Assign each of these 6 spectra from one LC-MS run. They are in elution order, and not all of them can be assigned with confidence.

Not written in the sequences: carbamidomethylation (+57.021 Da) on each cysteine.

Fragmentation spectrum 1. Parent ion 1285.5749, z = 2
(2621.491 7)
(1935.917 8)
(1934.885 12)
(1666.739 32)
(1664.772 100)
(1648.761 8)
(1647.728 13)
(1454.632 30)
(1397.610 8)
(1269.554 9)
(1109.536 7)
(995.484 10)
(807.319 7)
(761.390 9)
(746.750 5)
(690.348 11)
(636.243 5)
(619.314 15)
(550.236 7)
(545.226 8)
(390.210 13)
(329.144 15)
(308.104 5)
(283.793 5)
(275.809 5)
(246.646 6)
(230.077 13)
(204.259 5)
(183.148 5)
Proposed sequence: N[Deamidated]NVCFGGGVPIGGACNSFAAGTATNR
Assignment confidence: medium
Other candidates: NN[Deamidated]VCFGGGVPIGGACNSFAAGTATNR (very low)
Localization is not certain.
Peaks accounted for, assuming the first: y3 +TNR at 390.21 | y6 +GTA at 619.31 | y7 +A at 690.35 | y8 +A at 761.39 | y10 +SF at 995.48 | y11 +N at 1109.54 | y12 +C at 1269.55 | y14 +GA at 1397.61 | y15 +G at 1454.63 | y17 +PI at 1664.77 | y21 at 1934.89 | b2 +N[Deamidated]N at 230.08 | b3 +V at 329.14 | b5 +CF at 636.24 | b8 +GGG at 807.32 | y17-NH3 at 1647.73 | int. CF at 308.10

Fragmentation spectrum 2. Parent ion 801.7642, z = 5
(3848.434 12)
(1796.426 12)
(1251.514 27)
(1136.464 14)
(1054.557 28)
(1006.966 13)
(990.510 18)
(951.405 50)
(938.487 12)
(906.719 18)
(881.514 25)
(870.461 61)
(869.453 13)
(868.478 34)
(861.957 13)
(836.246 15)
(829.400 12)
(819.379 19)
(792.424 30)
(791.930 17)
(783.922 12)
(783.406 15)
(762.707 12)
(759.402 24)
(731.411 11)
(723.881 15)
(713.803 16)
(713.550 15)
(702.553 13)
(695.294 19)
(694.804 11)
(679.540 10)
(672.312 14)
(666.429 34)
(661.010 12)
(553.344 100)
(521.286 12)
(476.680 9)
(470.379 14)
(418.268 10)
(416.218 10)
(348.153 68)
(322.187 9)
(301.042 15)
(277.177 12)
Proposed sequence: DRPMTAFMADDHMTVTHDDSARPDHVWSYSLGLTK with an M+1 precursor
Assignment confidence: low
Peaks accounted for: y4 at 418.27 | y8 at 868.48 | y9 +W at 1054.56 | b6 at 672.31 | b7 +F at 819.38 | b11 at 1251.51

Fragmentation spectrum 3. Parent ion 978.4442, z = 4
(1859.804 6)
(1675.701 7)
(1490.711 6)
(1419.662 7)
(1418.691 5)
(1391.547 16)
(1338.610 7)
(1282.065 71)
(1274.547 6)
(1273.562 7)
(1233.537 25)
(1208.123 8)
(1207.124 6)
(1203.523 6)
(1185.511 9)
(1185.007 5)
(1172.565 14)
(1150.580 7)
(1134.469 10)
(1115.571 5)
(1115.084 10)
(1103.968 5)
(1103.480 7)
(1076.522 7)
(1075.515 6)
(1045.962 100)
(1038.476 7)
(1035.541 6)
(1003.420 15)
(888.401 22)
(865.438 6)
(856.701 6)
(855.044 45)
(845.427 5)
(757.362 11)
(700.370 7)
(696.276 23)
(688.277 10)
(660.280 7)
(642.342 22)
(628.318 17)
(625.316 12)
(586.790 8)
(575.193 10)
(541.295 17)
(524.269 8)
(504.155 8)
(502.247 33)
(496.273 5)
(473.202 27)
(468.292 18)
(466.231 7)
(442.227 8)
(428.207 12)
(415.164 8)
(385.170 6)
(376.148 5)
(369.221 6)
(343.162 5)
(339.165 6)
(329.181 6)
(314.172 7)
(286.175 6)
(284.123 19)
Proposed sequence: DVVNLTPADM[Oxidation]CLPPYDPYRSPVPCMDMECPPVR with an M+3 precursor
Assignment confidence: fairly high
Cleavages seen: 17 of 32
Order not fixed by the main ion series: D1-V3, P7-C11, P17-V22, P23-C24, P30-R33
Peaks accounted for: y4 at 468.29 | y5 +C at 628.32 | y6 +E at 757.36 | y7 +M at 888.40 | y8 +D at 1003.42 | y9 +M at 1134.47 | y11 +PC at 1391.55 | y11²⁺ at 696.28 | y17²⁺ at 1045.96 | y18²⁺ +D at 1103.48 | y19²⁺ +Y at 1185.01 | y20²⁺ +P at 1233.54 | y21²⁺ +P at 1282.07 | y21³⁺ at 855.04 | y22²⁺ +L at 1338.61 | b3 +DVV at 314.17 | b4 +N at 428.21 | b5 +L at 541.30 | b6 +T at 642.34 | y21-NH3²⁺ at 1273.56 | y28-NH3²⁺ at 1675.70 | b5-NH3 at 524.27 | b6-NH3 at 625.32 | a3 at 286.18 | int. PAD at 284.12 | int. NLT at 329.18 | int. PYD at 376.15 | int. TPAD at 385.17 | int. PPYD at 473.20 | int. PCMD at 504.16 | int. PYRSPV at 700.37 | y19²⁺ 13C at 1185.51

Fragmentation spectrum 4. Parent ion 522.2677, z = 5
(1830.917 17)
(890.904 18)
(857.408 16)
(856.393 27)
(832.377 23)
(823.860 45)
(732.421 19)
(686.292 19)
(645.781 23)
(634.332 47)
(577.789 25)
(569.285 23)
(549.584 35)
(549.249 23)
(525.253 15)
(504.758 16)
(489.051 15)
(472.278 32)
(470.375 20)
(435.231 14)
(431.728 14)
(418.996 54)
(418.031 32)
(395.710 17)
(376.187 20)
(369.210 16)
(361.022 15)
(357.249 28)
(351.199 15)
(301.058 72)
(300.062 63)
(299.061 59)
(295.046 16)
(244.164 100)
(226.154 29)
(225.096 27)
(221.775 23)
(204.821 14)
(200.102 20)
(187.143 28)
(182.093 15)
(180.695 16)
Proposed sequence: QATIGISHFAQDALGDIVFLDLPK + a potassium ion in place of a proton (+37.956 Da) (site open)
Assignment confidence: low
Peaks accounted for: y2 +PK at 244.16 | y3 +L at 357.25 | y4 +D at 472.28 | y6 +FL at 732.42 | y10²⁺ at 577.79 | y11²⁺ +L at 634.33 | b2 +QA at 200.10 | b16²⁺ at 832.38 | y2-H2O at 226.15 | b2-H2O at 182.09 | b8-H2O²⁺ at 395.71 | b10-H2O²⁺ at 504.76 | b11-NH3²⁺ at 569.29 | b16-NH3²⁺ at 823.86 | int. FLD at 376.19

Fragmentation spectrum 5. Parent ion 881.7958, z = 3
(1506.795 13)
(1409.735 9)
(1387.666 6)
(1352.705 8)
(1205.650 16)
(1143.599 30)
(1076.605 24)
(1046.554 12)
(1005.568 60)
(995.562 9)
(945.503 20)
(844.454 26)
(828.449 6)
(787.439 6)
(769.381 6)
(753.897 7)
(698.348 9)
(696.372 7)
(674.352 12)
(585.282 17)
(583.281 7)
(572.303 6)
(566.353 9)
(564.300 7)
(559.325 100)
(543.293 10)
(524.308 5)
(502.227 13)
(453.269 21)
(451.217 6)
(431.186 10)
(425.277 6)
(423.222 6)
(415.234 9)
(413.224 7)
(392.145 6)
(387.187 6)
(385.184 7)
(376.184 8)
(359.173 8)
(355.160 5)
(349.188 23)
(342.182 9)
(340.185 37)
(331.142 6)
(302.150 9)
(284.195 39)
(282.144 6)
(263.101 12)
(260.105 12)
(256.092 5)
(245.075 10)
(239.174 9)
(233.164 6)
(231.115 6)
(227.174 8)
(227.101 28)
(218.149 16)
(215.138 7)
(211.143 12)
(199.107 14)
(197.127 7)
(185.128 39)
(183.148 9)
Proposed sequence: ALVMQPEIILFDEPTTGLDPLMAK with an M+1 precursor
Assignment confidence: high
Cleavages seen: 16 of 23
Order not fixed by the main ion series: A1-L2, P6-E7, L10-F11, D12-E13, P20-L21, A23-K24
Peaks accounted for: y2 +AK at 218.15 | y3 +M at 349.19 | y5 +PL at 559.33 | y6 +D at 674.35 | y7 +L at 787.44 | y8 +G at 844.45 | y9 +T at 945.50 | y10 +T at 1046.55 | y11 +P at 1143.60 | y11²⁺ at 572.30 | y13 +DE at 1387.67 | b2 +AL at 185.13 | b3 +V at 284.20 | b4 +M at 415.23 | b5 +Q at 543.29 | b7 +PE at 769.38 | b9 +II at 995.56 | b12-H2O at 1352.71 | int. PL-CO at 183.15 | int. PT at 199.11 | int. PL at 211.14 | int. PE at 227.10 | int. II at 227.17 | int. VM at 231.12 | int. DE at 245.08 | int. MQ at 260.11 | int. FD at 263.10 | int. PEI at 340.19 | int. PLM at 342.18 | int. QPE at 355.16 | int. VMQ at 359.17 | int. LFD at 376.18 | int. TGLD at 387.19 | int. FDE at 392.15 | int. PEII at 453.27 | int. PEIIL at 566.35 | int. PTTGLD at 585.28

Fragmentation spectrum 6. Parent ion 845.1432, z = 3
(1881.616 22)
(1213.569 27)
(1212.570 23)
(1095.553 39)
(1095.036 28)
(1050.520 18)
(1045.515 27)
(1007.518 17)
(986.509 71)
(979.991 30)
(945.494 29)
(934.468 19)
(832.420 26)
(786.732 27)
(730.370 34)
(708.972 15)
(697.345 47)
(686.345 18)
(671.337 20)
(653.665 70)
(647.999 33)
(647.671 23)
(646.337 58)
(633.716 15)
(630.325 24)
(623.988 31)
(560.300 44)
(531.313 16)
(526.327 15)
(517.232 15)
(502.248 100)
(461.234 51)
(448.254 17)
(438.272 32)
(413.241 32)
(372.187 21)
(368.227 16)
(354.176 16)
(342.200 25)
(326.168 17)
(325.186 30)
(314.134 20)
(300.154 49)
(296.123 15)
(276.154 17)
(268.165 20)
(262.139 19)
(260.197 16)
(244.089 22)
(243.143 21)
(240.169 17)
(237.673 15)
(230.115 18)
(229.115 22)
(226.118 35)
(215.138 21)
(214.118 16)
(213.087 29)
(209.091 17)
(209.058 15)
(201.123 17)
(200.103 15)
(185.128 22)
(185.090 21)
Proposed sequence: ALDLLAPAGVILIDNVLWN[Deamidated]GDVLK
Assignment confidence: fairly high
Error: -5.0 ppm
Cleavages seen: 9 of 23
Order not fixed by the main ion series: A1-L2, A6-V16, G20-V22, L23-K24
Peaks accounted for: y2 +LK at 260.20 | y5 +GDV at 531.31 | y6 +N[Deamidated] at 646.34 | y7 +W at 832.42 | y8 +L at 945.49 | b2 +AL at 185.13 | b3 +D at 300.15 | b4 +L at 413.24 | b5 +L at 526.33

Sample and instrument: The sample is from Nitrospira moscoviensis. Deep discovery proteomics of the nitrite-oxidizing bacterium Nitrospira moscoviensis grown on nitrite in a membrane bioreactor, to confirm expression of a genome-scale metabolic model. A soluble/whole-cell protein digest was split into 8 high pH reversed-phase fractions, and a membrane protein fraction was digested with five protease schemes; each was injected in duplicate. Experimental condition: run type: fraction series; strain: M-1; genome: NZ_CP011801.1; material: cells; medium: NOB mineral salts medium with nitrite; setting: membrane bioreactor, steady state; extract: soluble protein fraction, high pH reversed-phase fractionated; fraction: high pH fraction 6. Protease used: trypsin. What were the spectra measured on? Q Exactive.